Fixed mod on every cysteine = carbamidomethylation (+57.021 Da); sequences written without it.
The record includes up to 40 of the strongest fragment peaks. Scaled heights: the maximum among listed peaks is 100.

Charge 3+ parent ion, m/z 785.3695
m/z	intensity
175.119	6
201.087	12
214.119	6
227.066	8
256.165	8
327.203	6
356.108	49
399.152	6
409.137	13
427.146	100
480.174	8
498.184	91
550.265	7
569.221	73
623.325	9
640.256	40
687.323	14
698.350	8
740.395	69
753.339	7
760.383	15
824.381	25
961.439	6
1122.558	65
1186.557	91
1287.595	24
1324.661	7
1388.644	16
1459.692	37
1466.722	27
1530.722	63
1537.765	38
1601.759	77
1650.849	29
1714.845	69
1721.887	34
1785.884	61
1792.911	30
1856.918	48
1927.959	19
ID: [Gln->pyro-Glu]-QDEAAAALAAATTPQHHHVM[Oxidation]ER 0.99
Modifications: cyclisation to pyroglutamate on the N-terminus and oxidation on M20; Formula: C98H152N32O34S; Intensity explained: 94%; Cleavages seen: 17 of 21; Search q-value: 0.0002; Precursor neutral mass: 2353.087 Da; Order not shown by the fragments: Q1-D2, P14-Q15, V19-E21
Peak identities:
y(1)+ +R	175.119
y(4)+ +VM[Oxidation]E	550.265
y(5)+ +H	687.323
y(7)+ +HH	961.439
y(9)+ +PQ	1186.557
y(10)+ +T	1287.595
y(11)+ +T	1388.644
y(12)+ +A	1459.692
y(14)+ +AA	1601.759
y(15)+ +L	1714.845
y(16)+ +A	1785.884
y(17)+ +A	1856.918
y(18)+ +A	1927.959
b(2)+ +[Gln->pyro-Glu]-QD	227.066
b(3)+ +E	356.108
b(4)+ +A	427.146
b(5)+ +A	498.184
b(6)+ +A	569.221
b(7)+ +A	640.256
b(8)+ +L	753.339
b(9)+ +A	824.381
b(16)+	1530.722
y(5)-CH4SO+	623.325
y(6)-CH4SO+	760.383
y(9)-CH4SO+	1122.558
y(13)-CH4SO+	1466.722
y(14)-CH4SO+	1537.765
y(15)-CH4SO+	1650.849
y(16)-CH4SO+	1721.887
y(17)-CH4SO+	1792.911
b(4)-H2O+	409.137
b(5)-H2O+	480.174
a(4)+	399.152
internal EA	201.087
internal AAA	214.119
internal AAL	256.165
internal AAAL	327.203

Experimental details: Organisms in this study: Spodoptera frugiperda and Trichoplusia ni. Sample details: strain: High Five; material: cells; extract: tryptic peptides, high pH reversed-phase prefractionated; method: MaxQuant Andromeda peak list, HCD FTMS. Protein digestion was performed with trypsin. Fragment peaks have been charge-reduced to 1+ wherever their charge could be determined.